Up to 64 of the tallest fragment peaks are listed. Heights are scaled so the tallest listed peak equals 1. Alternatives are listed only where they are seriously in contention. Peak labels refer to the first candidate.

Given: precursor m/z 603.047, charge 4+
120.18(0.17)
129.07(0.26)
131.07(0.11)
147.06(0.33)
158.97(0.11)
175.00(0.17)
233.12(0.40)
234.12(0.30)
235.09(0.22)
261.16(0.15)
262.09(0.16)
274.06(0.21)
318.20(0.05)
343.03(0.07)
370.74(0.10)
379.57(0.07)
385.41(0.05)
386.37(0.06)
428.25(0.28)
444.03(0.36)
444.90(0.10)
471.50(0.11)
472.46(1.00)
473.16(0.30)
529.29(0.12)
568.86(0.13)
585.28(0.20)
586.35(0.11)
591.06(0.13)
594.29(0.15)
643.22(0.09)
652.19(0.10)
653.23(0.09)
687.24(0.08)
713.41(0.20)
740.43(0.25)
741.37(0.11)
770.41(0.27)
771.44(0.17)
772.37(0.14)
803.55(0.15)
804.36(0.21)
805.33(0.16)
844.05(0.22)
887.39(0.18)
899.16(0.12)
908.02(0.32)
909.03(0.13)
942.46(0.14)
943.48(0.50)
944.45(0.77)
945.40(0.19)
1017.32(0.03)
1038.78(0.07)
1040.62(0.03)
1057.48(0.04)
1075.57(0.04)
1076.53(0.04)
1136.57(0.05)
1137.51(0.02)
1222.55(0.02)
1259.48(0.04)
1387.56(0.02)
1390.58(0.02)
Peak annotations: 147.06 [y1]; 428.25 [y4]; 643.22 [y6]; 740.43 [y7]; 370.74 [y7++]; 1136.57 [y11]; 568.86 [y11++]; 713.41 [y14++]; 770.41 [y15++]; 844.05 [y16++]; 908.02 [y18++]; 175.00 [b2]; 262.09 [b3]; 652.19 [b7]; 1075.57 [b22++]; 129.07 [y1-H2O]; 899.16 [y18-H2O++]; 120.18 [Imm-F]; 741.37 [y7 M+1]; 1137.51 [y11 M+1]
Proposed peptide: SSSADFGAFNSTTHSTAPSKPALK
Estimated probability: 99%
Alternative assignments: nothing close
Modifications: none | Chemical formula: C104H161N29O37 | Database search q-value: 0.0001 | Precursor neutral mass: 2408.159 Da

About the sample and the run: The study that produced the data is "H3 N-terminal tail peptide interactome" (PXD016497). Taxon: Xenopus laevis. Conditions of this sample: material: egg extract; extract: biotinylated H3.3 N-terminal tail peptide pull-down, streptavidin beads. Digested with trypsin. The spectra come from Orbitrap Fusion, and fragmentation was by HCD. The fragment scans are low resolution (about ±0.5 m/z).